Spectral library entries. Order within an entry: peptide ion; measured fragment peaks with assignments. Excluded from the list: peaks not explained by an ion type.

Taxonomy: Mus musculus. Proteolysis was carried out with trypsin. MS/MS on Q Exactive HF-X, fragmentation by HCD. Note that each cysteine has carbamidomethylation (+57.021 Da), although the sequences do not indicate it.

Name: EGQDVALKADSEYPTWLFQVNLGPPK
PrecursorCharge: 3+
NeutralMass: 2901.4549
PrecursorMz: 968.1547
mass: [120.081, 129.103, 136.076, 159.092, 171.113, 199.108, 244.166, 341.219, 385.189, 398.240, 412.145, 582.248, 625.364, 713.352, 724.439, 748.916, 852.504, 886.903, 952.460, 962.465, 999.565, 1112.659, 1114.532, 1228.134, 1243.572, 1298.717, 1406.644, 1496.818]
RelativeIntensity: [0.43, 0.24, 0.44, 0.39, 0.12, 0.15, 0.11, 0.81, 0.15, 0.46, 0.14, 0.13, 0.32, 0.12, 0.28, 0.20, 0.29, 0.13, 0.13, 0.13, 1.00, 0.41, 0.52, 0.24, 0.20, 0.18, 0.25, 0.15]
ann: ["imm(F)", "y1-H2O", "imm(Y)", "imm(W)", "y3++", "internal-PT", "y2", "y3", "internal-PTW", "y4", "b4-H2O", "b6-H2O", "y6", "b7", "y7", "y13++", "y8", "b16-H2O++", "b17++", "parent-NH3+++", "y9", "y10", "b11", "y22-H2O++", "b12", "y11", "b13", "y13"]
Match confidence: 0.90

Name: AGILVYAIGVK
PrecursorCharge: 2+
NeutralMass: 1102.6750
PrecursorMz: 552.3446
mass: [129.103, 130.087, 136.076, 147.113, 214.155, 242.150, 303.203, 327.239, 341.219, 355.234, 416.287, 650.388]
RelativeIntensity: [0.09, 0.06, 0.04, 0.11, 0.10, 1.00, 0.08, 0.06, 0.04, 0.18, 0.07, 0.25]
ann: ["y1-H2O", "y1-NH3", "imm(Y)", "y1", "a3", "b3", "y3", "a4", "internal-AIGV", "b4", "y4", "y6"]
Match confidence: 0.99

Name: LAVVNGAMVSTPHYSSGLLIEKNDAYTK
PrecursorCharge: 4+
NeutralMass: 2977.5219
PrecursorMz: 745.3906
mass: [104.053, 129.102, 136.076, 147.113, 157.134, 185.129, 243.109, 248.161, 271.141, 284.197, 374.150, 482.260, 646.001, 711.332, 785.396, 821.416, 828.080, 839.430, 866.103, 866.430, 968.492, 1019.020, 1062.536, 1081.552, 1112.073, 1177.598, 1241.623]
RelativeIntensity: [0.09, 0.13, 0.14, 0.14, 0.36, 1.00, 0.33, 0.08, 0.09, 0.56, 0.16, 0.10, 0.09, 0.08, 0.13, 0.15, 0.18, 0.08, 0.13, 0.28, 0.65, 0.12, 0.48, 0.10, 0.30, 0.26, 0.11]
ann: ["imm(M)", "y1-H2O", "imm(Y)", "y1", "a2", "b2", "internal-NGA", "y2", "internal-VNG", "b3", "internal-NGAM", "y4", "y17+++", "y6", "y21+++", "y7-H2O", "y23+++", "y7", "y24+++", "y24+++ iso1", "y17++", "y18++", "y19++", "y9", "y20++", "y21++", "y23++"]
Match confidence: 0.99